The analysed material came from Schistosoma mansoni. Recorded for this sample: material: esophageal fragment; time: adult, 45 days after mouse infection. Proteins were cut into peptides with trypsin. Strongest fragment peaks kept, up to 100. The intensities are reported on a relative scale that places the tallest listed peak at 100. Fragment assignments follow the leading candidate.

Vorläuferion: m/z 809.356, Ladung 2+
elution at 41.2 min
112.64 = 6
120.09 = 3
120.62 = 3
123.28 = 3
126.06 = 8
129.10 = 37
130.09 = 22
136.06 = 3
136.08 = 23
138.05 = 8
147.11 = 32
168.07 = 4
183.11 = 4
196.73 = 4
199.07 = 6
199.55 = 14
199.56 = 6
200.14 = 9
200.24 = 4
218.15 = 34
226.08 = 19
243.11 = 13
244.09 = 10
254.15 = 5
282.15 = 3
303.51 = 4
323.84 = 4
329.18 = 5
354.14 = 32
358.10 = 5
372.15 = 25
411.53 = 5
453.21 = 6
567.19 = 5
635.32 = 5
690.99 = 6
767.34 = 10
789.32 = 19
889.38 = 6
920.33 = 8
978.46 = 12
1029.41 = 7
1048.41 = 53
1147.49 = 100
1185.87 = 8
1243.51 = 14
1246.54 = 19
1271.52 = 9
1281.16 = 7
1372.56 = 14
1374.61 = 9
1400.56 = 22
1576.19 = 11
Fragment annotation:
| m/z | ion |
|---|---|
| 1147.49 | y9 |
| 1048.41 | y8 |
| 129.10 | y1-H2O |
| 218.15 | y2 |
| 147.11 | y1 |
| 354.14 | b3-H2O |
| 372.15 | b3 |
| 136.08 | imm Y |
| 1400.56 | b11 |
| 130.09 | y1-NH3 |
| 789.32 | y6 |
| 226.08 | b2-H2O |
| 1372.56 | a11 |
| 243.11 | NQ internal |
| 244.09 | b2 |
| 1374.61 | y11 |
| 200.14 | y2-H2O |
| 453.21 | b4-H2O |
Match: ENQVVC(+57.02)VPC(+57.02)YEAK, carrying a sodium ion in place of a proton (+21.982 Da) at an undetermined site
Estimated confidence: 0.90
Other contenders: -
Precursor neutral mass: 1616.697 Da